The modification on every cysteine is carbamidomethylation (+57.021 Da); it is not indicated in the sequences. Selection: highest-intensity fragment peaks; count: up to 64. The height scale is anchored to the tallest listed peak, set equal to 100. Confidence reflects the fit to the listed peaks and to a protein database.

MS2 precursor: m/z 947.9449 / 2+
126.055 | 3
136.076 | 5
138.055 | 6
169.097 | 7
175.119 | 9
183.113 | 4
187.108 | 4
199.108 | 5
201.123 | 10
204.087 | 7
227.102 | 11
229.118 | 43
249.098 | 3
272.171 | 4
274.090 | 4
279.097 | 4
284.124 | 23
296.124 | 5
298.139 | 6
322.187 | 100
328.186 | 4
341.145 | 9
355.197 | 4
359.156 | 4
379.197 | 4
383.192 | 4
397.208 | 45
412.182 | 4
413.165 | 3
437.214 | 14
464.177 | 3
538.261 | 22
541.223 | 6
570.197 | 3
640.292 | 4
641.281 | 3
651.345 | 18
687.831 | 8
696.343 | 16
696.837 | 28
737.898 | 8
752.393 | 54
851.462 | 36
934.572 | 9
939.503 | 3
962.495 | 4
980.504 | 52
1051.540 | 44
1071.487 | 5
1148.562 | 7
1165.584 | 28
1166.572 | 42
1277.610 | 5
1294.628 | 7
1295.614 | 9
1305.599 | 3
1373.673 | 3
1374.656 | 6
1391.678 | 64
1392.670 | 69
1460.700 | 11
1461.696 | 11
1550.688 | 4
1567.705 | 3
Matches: not identified

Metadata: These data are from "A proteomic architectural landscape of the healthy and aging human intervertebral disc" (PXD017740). Species of origin: Homo sapiens. Peptides were produced with trypsin as the protease. Instrument: Orbitrap Fusion Lumos, HCD.